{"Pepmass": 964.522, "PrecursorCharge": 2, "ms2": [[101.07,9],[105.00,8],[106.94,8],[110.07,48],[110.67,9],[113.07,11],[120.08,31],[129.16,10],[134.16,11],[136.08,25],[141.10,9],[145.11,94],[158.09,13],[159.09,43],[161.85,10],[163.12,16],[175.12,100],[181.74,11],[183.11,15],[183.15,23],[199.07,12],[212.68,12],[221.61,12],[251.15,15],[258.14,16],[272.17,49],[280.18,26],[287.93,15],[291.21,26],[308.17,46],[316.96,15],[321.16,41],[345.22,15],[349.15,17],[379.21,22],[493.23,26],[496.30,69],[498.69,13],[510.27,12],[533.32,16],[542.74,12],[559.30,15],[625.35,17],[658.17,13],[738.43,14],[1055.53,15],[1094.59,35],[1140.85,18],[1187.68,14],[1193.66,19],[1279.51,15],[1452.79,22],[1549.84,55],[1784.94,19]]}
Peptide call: [iTRAQ4plex]-YAPTSAVENILEHLAR
Assignment confidence: high, 99%
PTMs: an iTRAQ 4-plex tag on the N-terminus
Formula: C83[13C]3H138N23[15N]O26
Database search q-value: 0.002
Species: Mus musculus
Peptide ends: one end was not made by the enzyme
Peak assignments:
175.12,y1
145.11,intact tag
496.30,y4
1549.84,y14
110.07,Imm-H
308.17,b1
1094.59,y9
280.18,a1
136.08,Imm-Y
379.21,b2
1452.79,y13
1193.66,y10
625.35,y5
258.14,internal-SAV
559.30,b4-H2O
251.15,internal-HL
738.43,y6
158.09,y1-NH3

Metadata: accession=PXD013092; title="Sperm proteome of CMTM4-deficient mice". Sample species: Mus musculus. Protease used: trypsin. Tandem mass spectra were obtained on Q Exactive.